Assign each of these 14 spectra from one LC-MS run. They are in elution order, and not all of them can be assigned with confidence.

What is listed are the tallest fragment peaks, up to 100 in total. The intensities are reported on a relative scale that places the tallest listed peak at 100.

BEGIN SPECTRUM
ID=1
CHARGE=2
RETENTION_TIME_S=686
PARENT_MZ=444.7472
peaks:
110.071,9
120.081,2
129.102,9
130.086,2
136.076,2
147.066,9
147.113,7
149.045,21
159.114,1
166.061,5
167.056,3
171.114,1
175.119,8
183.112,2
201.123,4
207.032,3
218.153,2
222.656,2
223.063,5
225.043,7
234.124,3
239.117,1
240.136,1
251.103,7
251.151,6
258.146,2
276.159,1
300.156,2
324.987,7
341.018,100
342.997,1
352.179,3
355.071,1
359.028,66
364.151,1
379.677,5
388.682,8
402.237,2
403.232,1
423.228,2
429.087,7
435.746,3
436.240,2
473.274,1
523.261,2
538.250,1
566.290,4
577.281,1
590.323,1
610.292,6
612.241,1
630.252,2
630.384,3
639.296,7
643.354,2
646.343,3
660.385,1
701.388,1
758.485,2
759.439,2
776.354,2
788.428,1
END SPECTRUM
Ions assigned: -
Proposed peptide: no peptide assigned

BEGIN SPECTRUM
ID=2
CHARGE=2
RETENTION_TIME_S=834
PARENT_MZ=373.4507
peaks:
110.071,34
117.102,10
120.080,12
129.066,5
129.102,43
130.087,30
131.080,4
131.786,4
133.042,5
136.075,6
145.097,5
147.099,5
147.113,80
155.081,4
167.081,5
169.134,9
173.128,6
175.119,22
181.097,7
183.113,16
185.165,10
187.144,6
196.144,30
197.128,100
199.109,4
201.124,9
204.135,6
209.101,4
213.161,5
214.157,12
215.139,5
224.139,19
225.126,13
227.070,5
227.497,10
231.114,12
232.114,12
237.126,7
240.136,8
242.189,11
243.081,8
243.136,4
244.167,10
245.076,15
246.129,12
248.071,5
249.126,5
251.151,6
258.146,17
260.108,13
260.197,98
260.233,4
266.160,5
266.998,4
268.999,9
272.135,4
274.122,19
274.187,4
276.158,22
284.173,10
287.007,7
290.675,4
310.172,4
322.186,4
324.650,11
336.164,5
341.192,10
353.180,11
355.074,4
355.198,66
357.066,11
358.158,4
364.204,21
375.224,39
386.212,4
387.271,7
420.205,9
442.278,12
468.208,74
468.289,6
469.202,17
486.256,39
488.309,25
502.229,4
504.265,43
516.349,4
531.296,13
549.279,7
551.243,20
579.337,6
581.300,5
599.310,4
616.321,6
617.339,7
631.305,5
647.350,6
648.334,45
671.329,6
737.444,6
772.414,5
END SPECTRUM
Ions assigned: -
Proposed peptide: unknown

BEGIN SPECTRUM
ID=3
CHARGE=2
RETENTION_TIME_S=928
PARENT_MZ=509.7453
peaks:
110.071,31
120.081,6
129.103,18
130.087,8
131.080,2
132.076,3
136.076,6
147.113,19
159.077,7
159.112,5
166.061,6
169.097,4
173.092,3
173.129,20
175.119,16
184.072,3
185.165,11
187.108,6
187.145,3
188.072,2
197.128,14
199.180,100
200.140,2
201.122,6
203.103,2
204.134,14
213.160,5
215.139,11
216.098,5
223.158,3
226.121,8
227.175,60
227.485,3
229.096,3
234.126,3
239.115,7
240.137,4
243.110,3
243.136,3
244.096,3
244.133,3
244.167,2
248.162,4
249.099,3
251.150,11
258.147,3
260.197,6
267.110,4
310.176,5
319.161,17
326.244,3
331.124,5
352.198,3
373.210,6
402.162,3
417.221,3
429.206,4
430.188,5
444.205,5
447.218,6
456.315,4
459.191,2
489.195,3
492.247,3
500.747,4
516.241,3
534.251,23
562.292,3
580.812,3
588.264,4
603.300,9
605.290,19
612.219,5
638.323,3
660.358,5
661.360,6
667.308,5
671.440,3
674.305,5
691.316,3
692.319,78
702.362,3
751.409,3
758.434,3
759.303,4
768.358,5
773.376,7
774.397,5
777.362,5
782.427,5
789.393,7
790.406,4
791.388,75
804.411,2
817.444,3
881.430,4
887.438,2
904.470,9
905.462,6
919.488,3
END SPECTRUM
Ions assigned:
- imm H, 110.071
- imm F, 120.081
- y1-H2O, 129.103
- y1-NH3, 130.087
- y1, 147.113
- b2, 239.115
- y2, 260.197
- parent-H2O 2+, 500.747
- b5, 612.219
- b6, 759.303
- y7, 881.430
Proposed peptide: HTDEEFLK
Estimated probability: 50%
Not ruled out: another sequence or form, 50%

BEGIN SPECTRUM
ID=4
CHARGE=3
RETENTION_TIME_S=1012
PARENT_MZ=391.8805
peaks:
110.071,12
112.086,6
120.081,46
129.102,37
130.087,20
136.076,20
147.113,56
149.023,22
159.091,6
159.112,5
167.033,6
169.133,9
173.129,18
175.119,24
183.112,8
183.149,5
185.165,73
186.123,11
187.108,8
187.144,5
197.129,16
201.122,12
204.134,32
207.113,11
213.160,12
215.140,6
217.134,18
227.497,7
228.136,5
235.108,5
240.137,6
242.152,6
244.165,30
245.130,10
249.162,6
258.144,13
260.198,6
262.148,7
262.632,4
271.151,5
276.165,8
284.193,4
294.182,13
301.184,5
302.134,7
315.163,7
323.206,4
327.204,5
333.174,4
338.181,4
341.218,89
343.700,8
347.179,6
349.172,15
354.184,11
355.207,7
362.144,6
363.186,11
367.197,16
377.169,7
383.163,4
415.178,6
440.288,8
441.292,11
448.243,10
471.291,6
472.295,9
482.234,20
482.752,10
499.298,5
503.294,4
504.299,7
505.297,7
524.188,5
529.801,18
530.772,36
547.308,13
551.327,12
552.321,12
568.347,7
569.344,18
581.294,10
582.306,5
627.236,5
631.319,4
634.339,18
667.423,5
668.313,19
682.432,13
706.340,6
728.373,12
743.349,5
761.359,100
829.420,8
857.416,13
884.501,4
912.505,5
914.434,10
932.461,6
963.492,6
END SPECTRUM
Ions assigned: -
Proposed peptide: no confident match

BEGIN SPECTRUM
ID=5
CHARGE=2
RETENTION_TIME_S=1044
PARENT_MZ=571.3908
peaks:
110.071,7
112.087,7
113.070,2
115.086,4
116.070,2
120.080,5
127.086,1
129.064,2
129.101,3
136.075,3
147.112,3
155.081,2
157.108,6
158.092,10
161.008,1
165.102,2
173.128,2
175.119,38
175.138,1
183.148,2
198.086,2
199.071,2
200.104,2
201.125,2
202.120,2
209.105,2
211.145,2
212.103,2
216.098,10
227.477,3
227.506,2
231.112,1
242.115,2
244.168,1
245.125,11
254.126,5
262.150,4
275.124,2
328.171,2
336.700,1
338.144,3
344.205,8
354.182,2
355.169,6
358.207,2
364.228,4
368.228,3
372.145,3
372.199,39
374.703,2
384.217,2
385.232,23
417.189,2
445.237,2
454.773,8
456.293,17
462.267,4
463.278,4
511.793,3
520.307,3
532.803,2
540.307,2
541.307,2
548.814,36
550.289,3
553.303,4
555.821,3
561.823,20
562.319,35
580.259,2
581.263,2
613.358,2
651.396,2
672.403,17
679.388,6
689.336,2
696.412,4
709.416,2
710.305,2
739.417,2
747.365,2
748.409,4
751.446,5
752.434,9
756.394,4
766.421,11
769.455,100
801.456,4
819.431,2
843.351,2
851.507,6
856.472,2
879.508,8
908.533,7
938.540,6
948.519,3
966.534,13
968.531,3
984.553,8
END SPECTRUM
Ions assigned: -
Proposed peptide: none found

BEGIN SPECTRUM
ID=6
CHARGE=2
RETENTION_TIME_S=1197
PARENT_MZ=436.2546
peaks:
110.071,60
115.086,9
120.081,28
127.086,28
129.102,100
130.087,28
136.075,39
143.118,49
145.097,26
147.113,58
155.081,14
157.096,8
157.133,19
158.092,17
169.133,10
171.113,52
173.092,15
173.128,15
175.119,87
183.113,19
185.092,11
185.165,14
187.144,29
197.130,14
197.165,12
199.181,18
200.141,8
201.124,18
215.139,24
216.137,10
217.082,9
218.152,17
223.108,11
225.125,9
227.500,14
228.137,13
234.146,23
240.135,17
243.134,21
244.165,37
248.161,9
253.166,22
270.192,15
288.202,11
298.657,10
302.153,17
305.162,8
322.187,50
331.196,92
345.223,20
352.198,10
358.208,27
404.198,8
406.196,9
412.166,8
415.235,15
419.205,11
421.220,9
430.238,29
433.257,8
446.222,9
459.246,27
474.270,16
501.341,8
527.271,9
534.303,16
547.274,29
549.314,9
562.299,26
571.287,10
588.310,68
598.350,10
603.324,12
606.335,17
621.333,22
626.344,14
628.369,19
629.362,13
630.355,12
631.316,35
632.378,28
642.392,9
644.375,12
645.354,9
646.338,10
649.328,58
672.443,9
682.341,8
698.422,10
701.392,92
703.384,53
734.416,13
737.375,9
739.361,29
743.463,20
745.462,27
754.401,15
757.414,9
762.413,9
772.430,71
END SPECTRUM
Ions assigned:
- y1-NH3, 158.092
- y1, 175.119
- a2, 200.141
- b2, 228.137
- y3, 345.223
- y6, 644.375
- y7, 772.430
Proposed peptide: VQEAVLGR
Estimated probability: 30%
Not ruled out: another sequence or form, 70%

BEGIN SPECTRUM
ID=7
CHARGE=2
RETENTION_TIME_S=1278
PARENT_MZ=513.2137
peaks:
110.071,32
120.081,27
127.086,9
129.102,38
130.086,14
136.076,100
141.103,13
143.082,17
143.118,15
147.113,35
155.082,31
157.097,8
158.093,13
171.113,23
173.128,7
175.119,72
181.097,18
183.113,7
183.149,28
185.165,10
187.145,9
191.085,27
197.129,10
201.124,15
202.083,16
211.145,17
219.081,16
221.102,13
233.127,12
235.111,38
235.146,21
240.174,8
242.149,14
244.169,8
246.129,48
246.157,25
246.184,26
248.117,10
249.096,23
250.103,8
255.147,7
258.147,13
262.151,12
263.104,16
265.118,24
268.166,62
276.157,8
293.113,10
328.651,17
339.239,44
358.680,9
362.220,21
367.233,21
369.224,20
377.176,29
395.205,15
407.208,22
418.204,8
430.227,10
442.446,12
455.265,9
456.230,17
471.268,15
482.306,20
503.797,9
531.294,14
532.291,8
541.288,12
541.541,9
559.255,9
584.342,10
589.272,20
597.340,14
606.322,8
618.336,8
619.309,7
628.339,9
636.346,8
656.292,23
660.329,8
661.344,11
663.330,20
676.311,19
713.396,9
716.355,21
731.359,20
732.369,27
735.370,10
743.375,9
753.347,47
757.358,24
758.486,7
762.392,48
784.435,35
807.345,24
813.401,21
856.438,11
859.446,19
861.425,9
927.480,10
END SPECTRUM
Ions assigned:
- y1-NH3, 158.093
- y1, 175.119
- a2, 191.085
- b2, 219.081
- y5, 589.272
- y6, 676.311
- y7, 807.345
Proposed peptide: SMMSPMADR
Estimated probability: 60%
Not ruled out: another sequence or form, 40%

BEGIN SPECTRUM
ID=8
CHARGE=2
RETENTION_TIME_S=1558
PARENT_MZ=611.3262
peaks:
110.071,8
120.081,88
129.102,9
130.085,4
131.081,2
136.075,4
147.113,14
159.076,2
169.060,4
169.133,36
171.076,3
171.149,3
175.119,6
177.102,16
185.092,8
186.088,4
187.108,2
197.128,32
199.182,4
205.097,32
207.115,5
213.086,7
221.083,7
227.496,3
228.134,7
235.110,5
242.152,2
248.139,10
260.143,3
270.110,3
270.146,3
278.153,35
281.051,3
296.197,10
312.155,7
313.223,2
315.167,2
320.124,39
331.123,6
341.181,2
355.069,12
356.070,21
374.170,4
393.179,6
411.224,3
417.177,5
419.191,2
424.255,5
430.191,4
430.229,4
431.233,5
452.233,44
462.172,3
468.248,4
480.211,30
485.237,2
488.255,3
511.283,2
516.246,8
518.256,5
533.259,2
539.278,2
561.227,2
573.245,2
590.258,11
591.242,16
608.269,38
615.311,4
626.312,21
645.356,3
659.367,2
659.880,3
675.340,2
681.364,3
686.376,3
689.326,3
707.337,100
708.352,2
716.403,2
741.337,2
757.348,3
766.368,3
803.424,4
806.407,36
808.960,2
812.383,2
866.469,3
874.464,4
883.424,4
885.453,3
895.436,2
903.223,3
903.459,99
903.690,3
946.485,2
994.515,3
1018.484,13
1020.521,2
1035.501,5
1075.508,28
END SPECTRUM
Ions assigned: -
Proposed peptide: none found
Seems to contain ions of: FGDPVVQSDMK, charge 2, m/z 611.79; its peaks: y1 147.113, b2 205.097, y2 278.153, b3 320.124, y3 393.179, b4 417.177, y4 480.211, b5 516.246, y5 608.269, b6 615.311, y6 707.337, y7 806.407, y8 903.459, y9 1018.484, y10 1075.508

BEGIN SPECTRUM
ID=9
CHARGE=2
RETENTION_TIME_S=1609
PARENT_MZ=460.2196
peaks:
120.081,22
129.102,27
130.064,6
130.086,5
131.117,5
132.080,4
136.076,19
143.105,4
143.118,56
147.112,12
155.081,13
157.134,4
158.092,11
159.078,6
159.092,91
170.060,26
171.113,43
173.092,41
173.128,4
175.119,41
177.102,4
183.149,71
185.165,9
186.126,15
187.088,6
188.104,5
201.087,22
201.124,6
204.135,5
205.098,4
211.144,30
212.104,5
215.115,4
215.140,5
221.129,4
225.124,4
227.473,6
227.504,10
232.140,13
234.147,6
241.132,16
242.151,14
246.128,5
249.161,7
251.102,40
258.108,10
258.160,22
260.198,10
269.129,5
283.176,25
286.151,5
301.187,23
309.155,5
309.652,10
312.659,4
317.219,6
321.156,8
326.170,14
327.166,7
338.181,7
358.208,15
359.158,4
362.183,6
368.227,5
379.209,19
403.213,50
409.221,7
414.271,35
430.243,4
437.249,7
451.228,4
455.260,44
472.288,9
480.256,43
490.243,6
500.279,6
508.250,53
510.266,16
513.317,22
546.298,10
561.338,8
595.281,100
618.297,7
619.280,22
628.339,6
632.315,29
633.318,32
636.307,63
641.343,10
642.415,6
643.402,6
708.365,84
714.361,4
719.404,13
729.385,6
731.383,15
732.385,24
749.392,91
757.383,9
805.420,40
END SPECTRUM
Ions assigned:
- y1-H2O, 129.102
- y1-NH3, 130.086
- imm Y, 136.076
- y1, 147.112
- imm W, 159.092
- y2-H2O, 186.126
- y2, 204.135
- a2, 251.102
- y3-H2O, 283.176
- y3, 301.187
- y6-NH3 2+, 312.659
- y4, 358.208
- y5, 455.260
- y6, 641.343
Proposed peptide: DYWPGPGK
Estimated probability: 90%
Not ruled out: none in contention
Theoretical neutral mass: 918.4236 Da | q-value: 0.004 | Source protein: NAD(P)H oxidase (H2O2-forming) (DUOX2, E1BMS3) | Position in protein: 412-419
Likely also present: LPLDAAYR, charge 2, m/z 459.76; its peaks: y1 175.119, b2 211.144, y2 338.181, y3 409.221, y4 480.256, y5 595.281, y6 708.365, y7 805.420

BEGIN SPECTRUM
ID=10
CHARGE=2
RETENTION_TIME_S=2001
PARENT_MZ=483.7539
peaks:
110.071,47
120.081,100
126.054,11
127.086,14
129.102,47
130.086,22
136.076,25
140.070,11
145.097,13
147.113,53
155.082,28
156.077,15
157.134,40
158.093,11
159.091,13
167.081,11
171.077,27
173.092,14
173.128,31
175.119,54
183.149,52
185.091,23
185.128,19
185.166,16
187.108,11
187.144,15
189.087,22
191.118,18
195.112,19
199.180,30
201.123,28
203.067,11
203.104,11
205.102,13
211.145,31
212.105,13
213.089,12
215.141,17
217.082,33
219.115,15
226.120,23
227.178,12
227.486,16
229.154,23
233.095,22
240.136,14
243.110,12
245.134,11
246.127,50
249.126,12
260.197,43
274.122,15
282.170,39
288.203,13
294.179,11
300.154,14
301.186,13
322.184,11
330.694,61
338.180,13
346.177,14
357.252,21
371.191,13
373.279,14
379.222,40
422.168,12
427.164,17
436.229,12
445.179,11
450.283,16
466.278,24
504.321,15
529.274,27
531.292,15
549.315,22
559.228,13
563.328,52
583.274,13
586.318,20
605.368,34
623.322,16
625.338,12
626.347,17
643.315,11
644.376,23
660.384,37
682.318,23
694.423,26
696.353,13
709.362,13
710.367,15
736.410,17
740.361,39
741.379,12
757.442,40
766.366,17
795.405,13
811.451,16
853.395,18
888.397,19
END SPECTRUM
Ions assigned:
- y1-H2O, 129.102
- y1-NH3, 130.086
- y1, 147.113
- a2, 203.104
- b2-H2O, 213.089
- y2, 260.197
- y5-H2O 2+, 294.179
- y3, 373.279
- b4-H2O, 445.179
- y4, 504.321
- y5, 605.368
- y6, 736.410
Proposed peptide: ETMTMILK
Estimated probability: 90%
Not ruled out: none in contention
Theoretical neutral mass: 965.4926 Da | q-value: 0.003 | Source protein: Ribosomal protein S6 kinase (RPS6KA3, A0A3Q1LHD8) | Position in protein: 289-296

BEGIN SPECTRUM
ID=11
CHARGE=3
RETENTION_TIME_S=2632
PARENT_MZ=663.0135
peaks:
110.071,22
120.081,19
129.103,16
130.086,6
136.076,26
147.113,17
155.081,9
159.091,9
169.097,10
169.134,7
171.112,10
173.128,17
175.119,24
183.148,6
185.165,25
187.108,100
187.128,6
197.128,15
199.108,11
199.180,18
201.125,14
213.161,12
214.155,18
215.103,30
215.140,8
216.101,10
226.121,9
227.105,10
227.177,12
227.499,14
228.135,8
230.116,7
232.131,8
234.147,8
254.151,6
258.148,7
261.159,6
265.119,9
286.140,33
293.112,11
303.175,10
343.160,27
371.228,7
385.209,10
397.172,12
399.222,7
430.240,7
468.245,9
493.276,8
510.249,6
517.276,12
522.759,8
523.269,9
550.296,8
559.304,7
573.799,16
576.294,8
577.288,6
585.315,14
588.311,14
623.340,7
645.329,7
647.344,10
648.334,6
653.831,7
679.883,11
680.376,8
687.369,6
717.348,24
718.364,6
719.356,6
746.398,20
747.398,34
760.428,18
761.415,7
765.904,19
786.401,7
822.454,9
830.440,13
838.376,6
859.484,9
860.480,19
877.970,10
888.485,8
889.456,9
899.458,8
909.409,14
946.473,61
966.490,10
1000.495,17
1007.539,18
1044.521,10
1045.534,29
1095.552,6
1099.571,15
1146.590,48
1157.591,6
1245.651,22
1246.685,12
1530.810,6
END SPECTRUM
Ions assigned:
- imm H, 110.071
- y1, 175.119
- a2, 199.108
- b2, 227.105
- y6-NH3 2+, 286.140
- y4, 430.240
- y5, 517.276
- b10 2+, 522.759
- y6, 588.311
- y7, 717.348
- b7, 719.356
- y8, 830.440
- b10, 1044.521
- b11, 1157.591
Proposed peptide: EPHGQLGPVELLEASPASR
Estimated probability: 90%
Not ruled out: DVQIGDIVTVGEC(cam)RPLSK selected as M+1, 5%
Theoretical neutral mass: 1986.0171 Da | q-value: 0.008 | Source protein: Ribosomal oxygenase 1 (RIOX1, A5PK74) | Position in protein: 94-112

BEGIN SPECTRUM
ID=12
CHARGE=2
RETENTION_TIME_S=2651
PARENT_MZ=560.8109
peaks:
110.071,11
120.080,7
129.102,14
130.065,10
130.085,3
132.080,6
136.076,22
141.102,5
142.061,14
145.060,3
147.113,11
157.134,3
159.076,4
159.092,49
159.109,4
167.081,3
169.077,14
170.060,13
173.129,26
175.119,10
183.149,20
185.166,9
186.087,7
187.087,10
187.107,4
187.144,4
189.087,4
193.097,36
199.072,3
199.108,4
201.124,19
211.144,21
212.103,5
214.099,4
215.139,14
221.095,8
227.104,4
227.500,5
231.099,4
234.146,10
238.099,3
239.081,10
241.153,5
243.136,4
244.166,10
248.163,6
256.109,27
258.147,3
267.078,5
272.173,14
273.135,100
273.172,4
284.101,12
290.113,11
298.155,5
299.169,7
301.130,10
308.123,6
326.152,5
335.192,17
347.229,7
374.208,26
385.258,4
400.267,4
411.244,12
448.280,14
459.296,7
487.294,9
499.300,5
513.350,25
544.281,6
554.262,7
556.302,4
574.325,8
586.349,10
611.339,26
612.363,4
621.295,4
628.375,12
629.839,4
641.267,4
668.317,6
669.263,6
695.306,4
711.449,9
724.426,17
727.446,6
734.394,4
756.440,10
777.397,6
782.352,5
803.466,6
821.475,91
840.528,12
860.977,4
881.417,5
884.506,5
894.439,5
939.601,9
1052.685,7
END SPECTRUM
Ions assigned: -
Proposed peptide: not identified

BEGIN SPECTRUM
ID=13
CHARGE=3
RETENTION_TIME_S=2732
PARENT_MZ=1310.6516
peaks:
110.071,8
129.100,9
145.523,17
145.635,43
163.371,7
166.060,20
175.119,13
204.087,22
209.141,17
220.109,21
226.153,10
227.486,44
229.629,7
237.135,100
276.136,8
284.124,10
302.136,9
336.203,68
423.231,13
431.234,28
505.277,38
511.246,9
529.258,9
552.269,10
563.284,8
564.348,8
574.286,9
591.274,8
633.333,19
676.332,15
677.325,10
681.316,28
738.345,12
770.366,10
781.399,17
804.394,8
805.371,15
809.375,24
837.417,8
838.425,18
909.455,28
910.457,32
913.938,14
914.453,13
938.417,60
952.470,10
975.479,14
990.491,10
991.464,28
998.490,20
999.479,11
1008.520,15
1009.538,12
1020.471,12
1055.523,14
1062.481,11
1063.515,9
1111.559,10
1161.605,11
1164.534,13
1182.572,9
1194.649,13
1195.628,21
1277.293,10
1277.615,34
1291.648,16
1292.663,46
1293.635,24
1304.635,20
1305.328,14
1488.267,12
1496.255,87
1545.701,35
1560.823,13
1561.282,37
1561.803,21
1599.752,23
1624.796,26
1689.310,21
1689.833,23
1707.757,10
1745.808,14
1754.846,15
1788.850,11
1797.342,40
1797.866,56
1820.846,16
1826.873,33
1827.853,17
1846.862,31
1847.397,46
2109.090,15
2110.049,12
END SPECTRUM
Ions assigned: -
Proposed peptide: unassigned

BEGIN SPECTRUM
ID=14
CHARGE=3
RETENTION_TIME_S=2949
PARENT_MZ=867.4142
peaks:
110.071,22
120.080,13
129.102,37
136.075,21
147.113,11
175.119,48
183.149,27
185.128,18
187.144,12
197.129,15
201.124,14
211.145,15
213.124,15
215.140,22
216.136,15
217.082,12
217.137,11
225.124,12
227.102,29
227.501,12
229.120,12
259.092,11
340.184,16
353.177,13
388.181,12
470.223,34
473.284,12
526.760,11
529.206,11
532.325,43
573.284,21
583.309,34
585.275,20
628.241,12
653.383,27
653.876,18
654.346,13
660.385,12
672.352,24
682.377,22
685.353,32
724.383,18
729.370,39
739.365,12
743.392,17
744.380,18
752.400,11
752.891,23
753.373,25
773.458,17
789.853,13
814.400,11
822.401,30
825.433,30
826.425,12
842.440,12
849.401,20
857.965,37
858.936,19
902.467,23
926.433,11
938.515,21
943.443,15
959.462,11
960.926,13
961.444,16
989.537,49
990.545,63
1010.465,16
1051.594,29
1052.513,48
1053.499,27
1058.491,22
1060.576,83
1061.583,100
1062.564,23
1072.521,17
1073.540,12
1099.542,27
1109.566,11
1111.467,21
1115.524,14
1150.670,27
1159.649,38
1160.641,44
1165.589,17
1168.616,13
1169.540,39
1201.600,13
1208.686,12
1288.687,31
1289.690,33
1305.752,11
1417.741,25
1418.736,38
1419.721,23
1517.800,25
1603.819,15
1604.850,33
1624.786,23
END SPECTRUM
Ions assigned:
- imm H, 110.071
- imm F, 120.080
- imm Y, 136.075
- y1, 175.119
- a2, 215.140
- b2-H2O, 225.124
- b3-H2O, 353.177
- y5, 729.370
- y6-NH3, 825.433
- b19 2+, 1058.491
- y8, 1099.542
- y19 2+, 1115.524
- y14, 1624.786
Proposed peptide: EIQNPQEHPGLGSNPC(cam)IPFFYR
Estimated probability: 85%
Not ruled out: another sequence or form, 15%
Theoretical neutral mass: 2599.2278 Da | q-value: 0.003 | Source protein: Golgin A2 (GOLGA2, A0A3Q1LTM9) | Position in protein: 999-1020
Likely also present: KSVEEVASEIQPFLR, charge 2, m/z 866.47; its peaks: y4 532.325, b5 573.284, y5 660.385, b6 672.352, b7 743.392, y6 773.458, b9 959.462, y8 989.537, y9 1060.576, y10 1159.649, y11 1288.687, y14 1603.819

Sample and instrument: organism=Bos taurus. The sample: strain: Holstein; material: rumen epithelium. Proteins were proteolysed with trypsin. Fragment spectra were generated by HCD and measured on Q Exactive HF.